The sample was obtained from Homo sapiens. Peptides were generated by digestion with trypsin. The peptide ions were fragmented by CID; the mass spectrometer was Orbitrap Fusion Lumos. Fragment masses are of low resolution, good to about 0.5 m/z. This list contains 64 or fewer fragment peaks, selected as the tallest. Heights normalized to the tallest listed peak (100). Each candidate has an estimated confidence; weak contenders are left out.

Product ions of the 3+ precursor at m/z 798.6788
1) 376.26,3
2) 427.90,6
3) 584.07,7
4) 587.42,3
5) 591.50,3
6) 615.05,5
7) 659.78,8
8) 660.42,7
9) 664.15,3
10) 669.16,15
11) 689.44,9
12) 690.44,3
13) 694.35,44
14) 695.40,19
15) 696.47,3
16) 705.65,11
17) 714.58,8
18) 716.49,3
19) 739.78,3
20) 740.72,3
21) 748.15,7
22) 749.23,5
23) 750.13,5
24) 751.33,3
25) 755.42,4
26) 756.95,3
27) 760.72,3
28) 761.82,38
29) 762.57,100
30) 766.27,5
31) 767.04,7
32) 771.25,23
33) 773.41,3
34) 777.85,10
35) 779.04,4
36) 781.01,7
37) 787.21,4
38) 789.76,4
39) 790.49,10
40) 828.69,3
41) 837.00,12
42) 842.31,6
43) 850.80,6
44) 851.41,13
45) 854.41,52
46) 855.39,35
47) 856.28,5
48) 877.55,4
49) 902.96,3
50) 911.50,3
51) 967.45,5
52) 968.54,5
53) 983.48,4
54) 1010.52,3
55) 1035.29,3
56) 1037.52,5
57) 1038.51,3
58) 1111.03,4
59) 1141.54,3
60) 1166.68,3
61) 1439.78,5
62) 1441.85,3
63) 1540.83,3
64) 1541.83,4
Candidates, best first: {"(+229.16)-M(+15.99)QALTSC(+57.02)EC(+57.02)TIC(+57.02)PDC(+57.02)FR": "firm"}
Elemental formula: C93[13C]4H157N26[15N]O33S5 | Calculated mass: 2393.0145 Da | Error: +0.0 ppm | Intensity explained: 47% | Bond coverage: 8 of 16 | Protein match: E3 ubiquitin-protein ligase RNF31 (RNF31, Q96EP0) | Position in protein: 711-727 | Species: Homo sapiens | Neutral mass: 2393.015 Da
Fragment ions:
1) 376.26,3 (unknown)
2) 427.90,6 (unknown)
3) 584.07,7 (unknown)
4) 587.42,3 (unknown)
5) 591.50,3 (unknown)
6) 615.05,5 (y9++)
7) 659.78,8 (unknown)
8) 660.42,7 (unknown)
9) 664.15,3 (unknown)
10) 669.16,15 (unknown)
11) 689.44,9 (b4)
12) 690.44,3 (b4 isotope)
13) 694.35,44 (y5)
14) 695.40,19 (y5 isotope)
15) 696.47,3 (unknown)
16) 705.65,11 (b10-H2O++)
17) 714.58,8 (b10++)
18) 716.49,3 (unknown)
19) 739.78,3 (unknown)
20) 740.72,3 (unknown)
21) 748.15,7 (unknown)
22) 749.23,5 (unknown)
23) 750.13,5 (unknown)
24) 751.33,3 (unknown)
25) 755.42,4 (unknown)
26) 756.95,3 (unknown)
27) 760.72,3 (unknown)
28) 761.82,38 (b11-H2O++)
29) 762.57,100 (unknown)
30) 766.27,5 (unknown)
31) 767.04,7 (unknown)
32) 771.25,23 (b11++)
33) 773.41,3 (b5-NH3)
34) 777.85,10 (unknown)
35) 779.04,4 (unknown)
36) 781.01,7 (unknown)
37) 787.21,4 (unknown)
38) 789.76,4 (unknown)
39) 790.49,10 (b5)
40) 828.69,3 (unknown)
41) 837.00,12 (unknown)
42) 842.31,6 (unknown)
43) 850.80,6 (unknown)
44) 851.41,13 (unknown)
45) 854.41,52 (y6)
46) 855.39,35 (y6 isotope)
47) 856.28,5 (unknown)
48) 877.55,4 (b6)
49) 902.96,3 (unknown)
50) 911.50,3 (unknown)
51) 967.45,5 (y7)
52) 968.54,5 (unknown)
53) 983.48,4 (unknown)
54) 1010.52,3 (unknown)
55) 1035.29,3 (unknown)
56) 1037.52,5 (b7)
57) 1038.51,3 (b7 isotope)
58) 1111.03,4 (unknown)
59) 1141.54,3 (unknown)
60) 1166.68,3 (b8)
61) 1439.78,5 (unknown)
62) 1441.85,3 (unknown)
63) 1540.83,3 (b11)
64) 1541.83,4 (b11 isotope)